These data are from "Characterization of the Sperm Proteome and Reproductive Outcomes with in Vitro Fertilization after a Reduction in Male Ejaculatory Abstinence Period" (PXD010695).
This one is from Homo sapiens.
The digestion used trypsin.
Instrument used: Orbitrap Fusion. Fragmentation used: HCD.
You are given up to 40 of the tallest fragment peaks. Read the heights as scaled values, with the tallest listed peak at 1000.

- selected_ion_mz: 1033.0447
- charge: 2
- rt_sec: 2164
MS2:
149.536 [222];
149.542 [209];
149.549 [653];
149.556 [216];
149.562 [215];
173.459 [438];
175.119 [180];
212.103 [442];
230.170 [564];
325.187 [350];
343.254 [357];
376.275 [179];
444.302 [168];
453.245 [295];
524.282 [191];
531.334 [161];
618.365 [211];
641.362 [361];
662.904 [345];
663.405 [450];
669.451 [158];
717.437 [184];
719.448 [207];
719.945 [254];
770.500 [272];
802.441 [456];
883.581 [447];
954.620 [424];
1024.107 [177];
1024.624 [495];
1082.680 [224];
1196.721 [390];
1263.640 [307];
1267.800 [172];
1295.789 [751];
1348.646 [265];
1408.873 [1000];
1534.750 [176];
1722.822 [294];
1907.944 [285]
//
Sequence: (+229.16)-LTSSVSC(+57.02)ALDEAAAALTR
Confidence: 0.90
Error: +1.2 ppm | Backbone bonds with an ion: 8 of 17 | Neutral mass: 2064.075 Da
Annotation: 175.119 (y1) | 230.170 (whole tag) | 343.254 (b1) | 444.302 (b2) | 531.334 (b3) | 618.365 (b4) | 717.437 (b5) | 802.441 (y8) | 1263.640 (b10) | 1348.646 (y13) | 1534.750 (b13) | 1722.822 (y17)